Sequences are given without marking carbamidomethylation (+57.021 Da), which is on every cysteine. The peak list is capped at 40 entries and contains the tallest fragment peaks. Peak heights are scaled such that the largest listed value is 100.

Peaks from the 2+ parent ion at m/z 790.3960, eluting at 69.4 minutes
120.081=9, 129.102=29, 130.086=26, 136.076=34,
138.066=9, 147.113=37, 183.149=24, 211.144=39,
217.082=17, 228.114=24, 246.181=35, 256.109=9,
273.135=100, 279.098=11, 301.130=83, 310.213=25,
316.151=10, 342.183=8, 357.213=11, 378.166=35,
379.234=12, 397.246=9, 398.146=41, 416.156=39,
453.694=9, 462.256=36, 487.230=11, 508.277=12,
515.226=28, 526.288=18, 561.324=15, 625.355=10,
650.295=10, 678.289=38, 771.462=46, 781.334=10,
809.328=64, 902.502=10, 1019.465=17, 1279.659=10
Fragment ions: 147.113: y1, 246.181: y2, 462.256: y4, 561.324: y5, 771.462: y7, 902.502: y8, 1279.659: y11, 301.130: b2, 416.156: b3, 515.226: b4, 678.289: b5, 809.328: b6, 453.694: b7^2+, 1019.465: b8, 129.102: y1-H2O, 130.086: y1-NH3, 357.213: y3-H2O, 398.146: b3-H2O, 273.135: a2, 487.230: a4, 650.295: a5, 781.334: a6, 183.149: PL-CO internal, 211.144: PL internal, 217.082: SE internal, 279.098: YD internal, 310.213: PLV internal, 316.151: VSE internal, 342.183: MPL internal, 378.166: YDV internal, 397.246: PLVS internal, 526.288: PLVSE internal, 625.355: PLVSEV internal, 136.076: immonium Y
Suggested sequence: HYDVYMPLVSEVK (prob. 0.99)
Modifications: none | Theoretical neutral mass: 1578.7752 Da | Mass error: +1.4 ppm | Matched intensity: 93% | Backbone bonds with an ion: 10 of 12 | Protein match: Oligopeptidase F (pepF, Q73JD6) | Protein's organism: Treponema denticola | Measured neutral mass: 1578.777 Da

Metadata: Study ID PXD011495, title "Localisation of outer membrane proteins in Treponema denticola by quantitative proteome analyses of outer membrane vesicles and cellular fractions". This one is from Treponema denticola ATCC 35405. The sample: strain: ATCC 35405. The proteins had been digested by trypsin. Run on Q Exactive, fragmented with HCD.